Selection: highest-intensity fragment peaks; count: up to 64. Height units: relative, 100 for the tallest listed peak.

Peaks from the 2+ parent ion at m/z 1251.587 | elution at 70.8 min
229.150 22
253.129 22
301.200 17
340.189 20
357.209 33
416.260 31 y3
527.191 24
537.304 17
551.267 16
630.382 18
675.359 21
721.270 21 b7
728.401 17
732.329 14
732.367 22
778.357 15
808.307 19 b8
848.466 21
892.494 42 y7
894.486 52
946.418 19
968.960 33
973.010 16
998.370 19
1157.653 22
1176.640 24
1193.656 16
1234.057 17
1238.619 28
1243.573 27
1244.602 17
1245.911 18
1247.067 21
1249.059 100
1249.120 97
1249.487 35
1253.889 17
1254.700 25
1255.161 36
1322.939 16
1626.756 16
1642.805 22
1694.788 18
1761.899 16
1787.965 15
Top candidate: MSQMEGGSPVDYNTITDLFLQR
Chance of being right: 0.55
Also possible: -

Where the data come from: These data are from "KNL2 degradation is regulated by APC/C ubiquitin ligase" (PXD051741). Organism of origin: Arabidopsis thaliana. GS-tagged KNL2 was affinity-purified on IgG magnetic beads from PSB-D cell extracts, separated by SDS-PAGE, and the gel lanes were sliced and digested in-gel with trypsin. Peptides were run on a C18 nanoLC coupled to a maXis plus UHR-QTOF with DDA and CID. Sample conditions: extract: IgG bead affinity purification, in-gel tryptic digest. Digest: trypsin. Mass spectrometer used: maXis.